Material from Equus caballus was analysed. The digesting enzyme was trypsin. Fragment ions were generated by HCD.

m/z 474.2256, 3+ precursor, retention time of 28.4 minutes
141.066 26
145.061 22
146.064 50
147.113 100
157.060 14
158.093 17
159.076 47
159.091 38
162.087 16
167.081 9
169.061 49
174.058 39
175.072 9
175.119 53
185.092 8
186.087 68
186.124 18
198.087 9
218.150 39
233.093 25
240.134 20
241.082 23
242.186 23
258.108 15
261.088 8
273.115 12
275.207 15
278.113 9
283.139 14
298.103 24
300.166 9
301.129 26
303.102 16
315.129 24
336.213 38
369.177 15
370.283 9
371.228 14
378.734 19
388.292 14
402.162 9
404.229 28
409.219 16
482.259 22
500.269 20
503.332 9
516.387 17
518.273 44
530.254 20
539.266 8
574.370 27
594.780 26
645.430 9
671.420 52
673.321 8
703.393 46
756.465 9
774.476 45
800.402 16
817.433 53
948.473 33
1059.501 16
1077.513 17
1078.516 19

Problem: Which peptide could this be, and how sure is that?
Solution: {"ASGQEMNGKNWAK": "confident"}

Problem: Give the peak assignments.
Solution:
ion	m/z
y1 +K	147.113
y2 +A	218.150
y3 +W	404.229
y4 +N	518.273
y6 +GK	703.393
y7 +N	817.433
y7^2	409.219
y8 +M	948.473
y9 +E	1077.513
y9^2	539.266
b2 +AS	159.076
y7-NH3	800.402
y9-H2O	1059.501
y9-H2O^2	530.254
y10-NH3^2	594.780
b2-H2O	141.066
b3-H2O	198.087
internal-NGK	300.166
internal-GQE	315.129
internal-SGQE	402.162
imm W	159.091
y9 iso1	1078.516

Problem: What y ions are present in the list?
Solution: y1, y2, y3, y4, y6, y7, y8 and y9.

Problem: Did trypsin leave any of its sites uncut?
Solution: After K9; 1 in total.

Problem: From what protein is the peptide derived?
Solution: Tubulin polymerization-promoting protein family member 3 (TPPP3, A0A9L0T629), residues 79 to 91.